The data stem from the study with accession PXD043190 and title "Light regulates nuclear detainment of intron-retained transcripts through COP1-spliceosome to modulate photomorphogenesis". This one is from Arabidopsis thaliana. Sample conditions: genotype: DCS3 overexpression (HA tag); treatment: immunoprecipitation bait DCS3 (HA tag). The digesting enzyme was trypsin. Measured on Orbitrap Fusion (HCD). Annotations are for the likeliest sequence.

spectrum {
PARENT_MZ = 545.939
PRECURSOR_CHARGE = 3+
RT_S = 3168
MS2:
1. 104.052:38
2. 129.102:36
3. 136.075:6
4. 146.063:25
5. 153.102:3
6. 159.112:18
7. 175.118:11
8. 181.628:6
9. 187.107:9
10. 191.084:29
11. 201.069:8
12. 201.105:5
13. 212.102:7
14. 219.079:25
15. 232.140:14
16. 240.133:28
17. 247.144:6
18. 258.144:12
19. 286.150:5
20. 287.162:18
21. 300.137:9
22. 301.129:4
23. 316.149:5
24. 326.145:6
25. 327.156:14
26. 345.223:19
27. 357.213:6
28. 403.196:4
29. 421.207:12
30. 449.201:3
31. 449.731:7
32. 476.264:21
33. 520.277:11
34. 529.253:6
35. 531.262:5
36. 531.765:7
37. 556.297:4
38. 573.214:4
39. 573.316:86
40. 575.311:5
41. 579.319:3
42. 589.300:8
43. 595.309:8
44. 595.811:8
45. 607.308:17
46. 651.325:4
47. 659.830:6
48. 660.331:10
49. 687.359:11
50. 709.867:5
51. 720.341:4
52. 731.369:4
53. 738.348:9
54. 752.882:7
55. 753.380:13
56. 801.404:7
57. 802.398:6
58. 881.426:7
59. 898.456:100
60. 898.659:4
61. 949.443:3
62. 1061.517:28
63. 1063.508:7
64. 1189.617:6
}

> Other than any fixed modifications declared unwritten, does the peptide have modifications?
No modifications to list.

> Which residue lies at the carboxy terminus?
Arginine (R).

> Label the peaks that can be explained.
104.05 = immonium M | 136.08 = immonium Y | 159.11 = SV-CO internal | 175.12 = y1 | 187.11 = SV internal | 191.08 = a2 | 201.07 = b2-H2O | 212.10 = PN internal | 219.08 = b2 | 232.14 = y2 | 240.13 = EK-H2O internal | 258.14 = EK internal | 287.16 = y5^2 | 300.14 = b3-H2O | 316.15 = SVE internal | 326.15 = PNN internal | 345.22 = y3 | 357.21 = VEK internal | 403.20 = EKY-H2O internal | 421.21 = EKY internal | 449.73 = y8^2 | 476.26 = y4 | 520.28 = VEKY internal | 531.26 = y9^2 | 573.32 = y5 | 595.31 = y10^2 | 595.81 = y10^2 iso1 | 659.83 = y11^2 | 687.36 = y6 | 720.34 = b6-H2O | 738.35 = b6 | 752.88 = y13^2 | 801.40 = y7 | 881.43 = y8-NH3 | 898.46 = y8 | 949.44 = b8 | 1061.52 = y9 | 1189.62 = y10

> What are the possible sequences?
1. MSVEKYPNNPMLGR | 0.99

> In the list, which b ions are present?
b2, b6 and b8.